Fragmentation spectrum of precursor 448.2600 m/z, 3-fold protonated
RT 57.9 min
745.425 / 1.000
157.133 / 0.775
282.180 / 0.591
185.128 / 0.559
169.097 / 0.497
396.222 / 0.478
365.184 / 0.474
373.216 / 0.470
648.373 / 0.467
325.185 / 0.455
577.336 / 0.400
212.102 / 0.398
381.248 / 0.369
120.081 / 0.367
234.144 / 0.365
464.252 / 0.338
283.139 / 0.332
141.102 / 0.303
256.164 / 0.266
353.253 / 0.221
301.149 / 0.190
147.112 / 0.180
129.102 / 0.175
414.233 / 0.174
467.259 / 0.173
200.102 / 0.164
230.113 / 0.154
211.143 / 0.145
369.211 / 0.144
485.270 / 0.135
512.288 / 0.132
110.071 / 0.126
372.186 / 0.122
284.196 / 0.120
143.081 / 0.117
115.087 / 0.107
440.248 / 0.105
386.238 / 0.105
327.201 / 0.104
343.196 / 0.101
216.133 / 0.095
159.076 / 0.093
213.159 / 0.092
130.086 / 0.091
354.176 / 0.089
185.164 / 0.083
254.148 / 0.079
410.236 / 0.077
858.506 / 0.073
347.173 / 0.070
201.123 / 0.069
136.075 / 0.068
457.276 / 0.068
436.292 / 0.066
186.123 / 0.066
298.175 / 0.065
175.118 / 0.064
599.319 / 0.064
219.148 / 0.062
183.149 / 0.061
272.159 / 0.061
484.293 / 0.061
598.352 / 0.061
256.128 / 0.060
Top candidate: ALAASALPALVMSK
Estimated confidence: 99%
Modifications: none
Elemental formula: C60H107N15O17S
Mass error: -8.1 ppm
Explained intensity: 81%
Bonds covered: 12 of 13
Observed mass: 1341.758 Da
Marked peaks:
745.425 / 1.000 y7
157.133 / 0.775 a2
282.180 / 0.591 int ALP
185.128 / 0.559 b2
169.097 / 0.497 int PA
396.222 / 0.478 b5-H2O
365.184 / 0.474 y3
373.216 / 0.470 y7 2+
648.373 / 0.467 y6
325.185 / 0.455 unassigned
577.336 / 0.400 y5
212.102 / 0.398 int AAS-H2O
381.248 / 0.369 int PALV
120.081 / 0.367 unassigned
234.144 / 0.365 y2
464.252 / 0.338 y4
283.139 / 0.332 unassigned
141.102 / 0.303 int PA-CO
256.164 / 0.266 b3
353.253 / 0.221 unassigned
301.149 / 0.190 int AASA
147.112 / 0.180 y1
129.102 / 0.175 y1-H2O
414.233 / 0.174 b5
467.259 / 0.173 b6-H2O
200.102 / 0.164 unassigned
230.113 / 0.154 int AAS
211.143 / 0.145 int LP
369.211 / 0.144 int SALP
485.270 / 0.135 b6
512.288 / 0.132 int PALVM
110.071 / 0.126 unassigned
372.186 / 0.122 unassigned
284.196 / 0.120 int ALV
143.081 / 0.117 int AA
115.087 / 0.107 int AA-CO
440.248 / 0.105 unassigned
386.238 / 0.105 a5
327.201 / 0.104 b4
343.196 / 0.101 int LAAS
216.133 / 0.095 y2-H2O
159.076 / 0.093 int AS
213.159 / 0.092 int LV
130.086 / 0.091 y1-NH3
354.176 / 0.089 unassigned
185.164 / 0.083 int LV-CO
254.148 / 0.079 int SAL-H2O
410.236 / 0.077 unassigned
858.506 / 0.073 y8
347.173 / 0.070 y3-H2O
201.123 / 0.069 unassigned
136.075 / 0.068 unassigned
457.276 / 0.068 a6
436.292 / 0.066 unassigned
186.123 / 0.066 unassigned
298.175 / 0.065 unassigned
175.118 / 0.064 unassigned
599.319 / 0.064 int PALVMS
219.148 / 0.062 unassigned
183.149 / 0.061 int LP-CO
272.159 / 0.061 int SAL
484.293 / 0.061 unassigned
598.352 / 0.061 b7
256.128 / 0.060 unassigned

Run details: Sample origin: Homo sapiens. Sample details: strain: HEK293; material: cells; extract: total proteome; method: SILAC labelling; fraction: 12. Note that fragmentation was by HCD.